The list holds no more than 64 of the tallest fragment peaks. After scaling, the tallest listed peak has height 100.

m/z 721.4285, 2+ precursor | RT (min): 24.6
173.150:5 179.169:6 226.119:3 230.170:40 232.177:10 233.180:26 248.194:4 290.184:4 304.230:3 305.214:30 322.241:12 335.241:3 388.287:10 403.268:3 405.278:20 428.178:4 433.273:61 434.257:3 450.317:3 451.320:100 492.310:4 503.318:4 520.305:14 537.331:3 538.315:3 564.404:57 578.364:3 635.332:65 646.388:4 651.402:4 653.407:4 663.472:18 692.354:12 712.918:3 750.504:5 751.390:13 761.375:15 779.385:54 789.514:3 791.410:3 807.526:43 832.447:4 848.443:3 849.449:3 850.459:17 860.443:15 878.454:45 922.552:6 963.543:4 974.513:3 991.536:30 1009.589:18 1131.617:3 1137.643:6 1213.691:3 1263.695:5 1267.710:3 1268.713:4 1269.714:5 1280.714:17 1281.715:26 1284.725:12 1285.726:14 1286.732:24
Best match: (+304.21)-QSDGSVLK(+304.21)
Chance of being right: 99%
Monoisotopic mass: 1440.8433 Da; Mass error: -0.6 ppm; Matched intensity: 69%; Bonds covered: 7 of 7; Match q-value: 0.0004; Protein: Protein-glutamine gamma-glutamyltransferase 2 (Tgm2, Q9WVJ6); Protein positions: 407-414; Protein's organism: Rattus norvegicus; Residues the ladder does not order: none
Fragment ions:
451.32: y1
635.33: b3
433.27: b1
564.40: y2
779.39: b5
878.45: b6
807.53: y5
991.54: b7
305.21: tag ion
405.28: a1
663.47: y3
1009.59: y7
850.46: a6
860.44: b6-H2O
761.38: b5-H2O
520.31: b2
751.39: a5
692.35: b4
922.55: y6
750.50: y4
963.54: a7
492.31: a2
974.51: b7-NH3
712.92: parent-NH3++
789.51: y5-H2O

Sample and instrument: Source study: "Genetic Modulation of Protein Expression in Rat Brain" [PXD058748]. Sample origin: Rattus norvegicus. The digesting enzyme was trypsin. Which instrument and fragmentation? Orbitrap Fusion and HCD.